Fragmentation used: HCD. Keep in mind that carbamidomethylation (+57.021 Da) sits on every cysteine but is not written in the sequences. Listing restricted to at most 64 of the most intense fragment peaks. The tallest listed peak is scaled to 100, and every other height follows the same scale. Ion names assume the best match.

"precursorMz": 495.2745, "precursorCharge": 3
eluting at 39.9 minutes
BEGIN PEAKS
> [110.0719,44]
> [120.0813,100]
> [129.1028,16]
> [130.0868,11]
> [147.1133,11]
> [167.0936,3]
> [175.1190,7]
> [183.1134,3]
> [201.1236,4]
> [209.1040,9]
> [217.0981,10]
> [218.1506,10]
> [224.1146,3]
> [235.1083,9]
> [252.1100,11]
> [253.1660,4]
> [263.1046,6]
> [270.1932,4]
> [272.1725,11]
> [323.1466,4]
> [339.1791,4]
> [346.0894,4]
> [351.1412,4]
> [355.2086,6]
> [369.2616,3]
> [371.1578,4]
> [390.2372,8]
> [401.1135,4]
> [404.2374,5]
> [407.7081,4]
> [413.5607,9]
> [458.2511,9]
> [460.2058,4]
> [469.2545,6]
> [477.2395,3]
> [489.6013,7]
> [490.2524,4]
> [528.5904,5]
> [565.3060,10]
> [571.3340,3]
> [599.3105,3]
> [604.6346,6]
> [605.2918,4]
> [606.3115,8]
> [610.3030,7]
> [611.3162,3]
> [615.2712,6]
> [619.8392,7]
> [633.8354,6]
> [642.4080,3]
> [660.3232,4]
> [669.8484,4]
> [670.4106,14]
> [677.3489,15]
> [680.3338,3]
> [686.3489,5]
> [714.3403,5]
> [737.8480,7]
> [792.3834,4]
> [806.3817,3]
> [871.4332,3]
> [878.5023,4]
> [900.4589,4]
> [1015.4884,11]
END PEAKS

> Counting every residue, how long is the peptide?
The peptide is 13 residues long.

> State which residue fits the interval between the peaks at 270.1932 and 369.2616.
The step is 99.0684; valine (V) has residue mass 99.0684 and matches it.

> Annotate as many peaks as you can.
[(147.1133, "y1 +K"), (218.1506, "y2 +A"), (355.2086, "y3 +H"), (469.2545, "y4 +N"), (606.3115, "y5 +H"), (677.3489, "y6 +A"), (339.1791, "y6 2+"), (407.7081, "y7 2+ +H"), (871.4332, "y8 +G"), (270.1932, "b2 +IR"), (369.2616, "b3 +V"), (670.4106, "b6 +PFG"), (404.2374, "b7 2+ +H"), (878.5023, "b8 +A"), (565.3060, "b10 2+ +HN"), (633.8354, "b11 2+ +H"), (129.1028, "y1-H2O"), (130.0868, "y1-NH3"), (201.1236, "y2-NH3"), (660.3232, "y6-NH3"), (253.1660, "b2-NH3"), (642.4080, "a6"), (489.6013, "precursor-NH3 3+"), (209.1040, "HA internal"), (224.1146, "HN-CO internal"), (252.1100, "HN internal"), (323.1466, "AHN internal"), (460.2058, "HAHN internal"), (110.0719, "imm(H)"), (120.0813, "imm(F)")]

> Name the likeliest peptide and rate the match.
IRVPFGHAHNHAK (0.99)